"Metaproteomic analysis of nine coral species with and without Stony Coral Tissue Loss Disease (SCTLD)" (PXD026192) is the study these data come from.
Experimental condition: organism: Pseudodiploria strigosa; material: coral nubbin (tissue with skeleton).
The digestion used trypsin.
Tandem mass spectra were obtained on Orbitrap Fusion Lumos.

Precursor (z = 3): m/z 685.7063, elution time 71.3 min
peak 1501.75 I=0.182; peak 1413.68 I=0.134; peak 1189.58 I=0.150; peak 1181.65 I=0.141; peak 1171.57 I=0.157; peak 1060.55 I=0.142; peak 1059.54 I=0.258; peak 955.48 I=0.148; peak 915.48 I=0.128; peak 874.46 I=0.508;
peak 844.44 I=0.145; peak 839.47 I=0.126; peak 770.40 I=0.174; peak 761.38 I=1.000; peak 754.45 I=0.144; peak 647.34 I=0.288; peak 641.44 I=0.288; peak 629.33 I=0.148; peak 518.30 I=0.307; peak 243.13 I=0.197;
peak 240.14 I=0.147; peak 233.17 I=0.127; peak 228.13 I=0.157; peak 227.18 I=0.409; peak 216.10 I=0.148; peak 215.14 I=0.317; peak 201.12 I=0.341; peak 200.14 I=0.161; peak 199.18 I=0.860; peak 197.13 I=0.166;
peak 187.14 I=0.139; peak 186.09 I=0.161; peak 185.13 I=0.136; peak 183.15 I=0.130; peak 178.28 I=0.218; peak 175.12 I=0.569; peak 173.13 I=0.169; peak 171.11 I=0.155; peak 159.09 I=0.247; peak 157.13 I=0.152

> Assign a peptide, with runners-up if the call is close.
LLAQKAELEGQLNETLER
Estimated confidence: 99%

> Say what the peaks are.
157.13 (int. LA-CO) | 175.12 (y1) | 185.13 (int. LA) | 186.09 (int. GQ) | 187.14 (int. TL-CO) | 197.13 (int. TL-H2O) | 199.18 (a2) | 200.14 (int. KA) | 215.14 (int. TL) | 227.18 (b2) | 228.13 (int. LN) | 243.13 (int. EL) | 518.30 (y4) | 629.33 (y5-H2O) | 647.34 (y5) | 754.45 (b7) | 761.38 (y6) | 874.46 (y7) | 1059.54 (y9) | 1171.57 (y10-NH3) | 1181.65 (b11) | 1413.68 (y12-NH3) | 1501.75 (y13)

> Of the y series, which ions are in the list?
y1, y4, y5, y6, y7, y9 and y13.

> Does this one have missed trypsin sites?
1 skipped, after K5.

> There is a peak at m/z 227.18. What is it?
m/z 227.18: b2, the first 2 residues (LL), charge 1+.

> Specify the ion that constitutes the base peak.
m/z 761.38 corresponds to y6, i.e. the last 6 residues (NETLER), charge 1+.